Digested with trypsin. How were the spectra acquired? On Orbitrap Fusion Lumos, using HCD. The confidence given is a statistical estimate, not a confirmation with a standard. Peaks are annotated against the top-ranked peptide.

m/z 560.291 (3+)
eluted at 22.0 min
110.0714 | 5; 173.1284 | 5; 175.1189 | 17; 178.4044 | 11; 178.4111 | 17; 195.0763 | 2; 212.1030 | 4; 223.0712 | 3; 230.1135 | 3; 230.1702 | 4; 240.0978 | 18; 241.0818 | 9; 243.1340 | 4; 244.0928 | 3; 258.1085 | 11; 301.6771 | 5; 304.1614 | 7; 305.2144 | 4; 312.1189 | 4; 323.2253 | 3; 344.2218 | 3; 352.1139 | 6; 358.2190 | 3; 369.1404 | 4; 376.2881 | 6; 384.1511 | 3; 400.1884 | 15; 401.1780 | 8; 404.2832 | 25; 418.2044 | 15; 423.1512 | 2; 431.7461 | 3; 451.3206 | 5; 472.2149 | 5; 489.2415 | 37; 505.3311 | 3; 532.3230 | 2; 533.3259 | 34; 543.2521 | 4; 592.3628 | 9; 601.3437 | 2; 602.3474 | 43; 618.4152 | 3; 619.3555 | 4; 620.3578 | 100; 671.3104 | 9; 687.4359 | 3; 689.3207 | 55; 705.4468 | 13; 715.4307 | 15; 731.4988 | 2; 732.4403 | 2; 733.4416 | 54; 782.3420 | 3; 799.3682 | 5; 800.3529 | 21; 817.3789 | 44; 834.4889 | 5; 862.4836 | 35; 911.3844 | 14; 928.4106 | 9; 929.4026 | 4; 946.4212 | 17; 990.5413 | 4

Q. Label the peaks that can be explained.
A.
175.1189 → y1
304.1614 → y2
418.2044 → y3
489.2415 → y4
689.3207 → y6
817.3789 → y7
946.4212 → y8
404.2832 → b1
533.3259 → b2
620.3578 → b3
733.4416 → b4
862.4836 → b5
990.5413 → b6
401.1780 → y3-NH3
472.2149 → y4-NH3
543.2521 → y5-NH3
671.3104 → y6-H2O
799.3682 → y7-H2O
800.3529 → y7-NH3
928.4106 → y8-H2O
929.4026 → y8-NH3
602.3474 → b3-H2O
715.4307 → b4-H2O
376.2881 → a1
505.3311 → a2
592.3628 → a3
705.4468 → a4
834.4889 → a5
230.1135 → EQ-CO internal
240.0978 → EQ-H2O internal
243.1340 → LE internal
244.0928 → NE internal
258.1085 → EQ internal
305.2144 → intact tag

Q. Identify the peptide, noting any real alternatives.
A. (tmtpro)-VESLEQEAANER 99%

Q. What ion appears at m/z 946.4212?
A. m/z 946.4212 corresponds to y8, i.e. the last 8 residues (EQEAANER), charge 1+.

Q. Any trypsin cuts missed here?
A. No missed sites.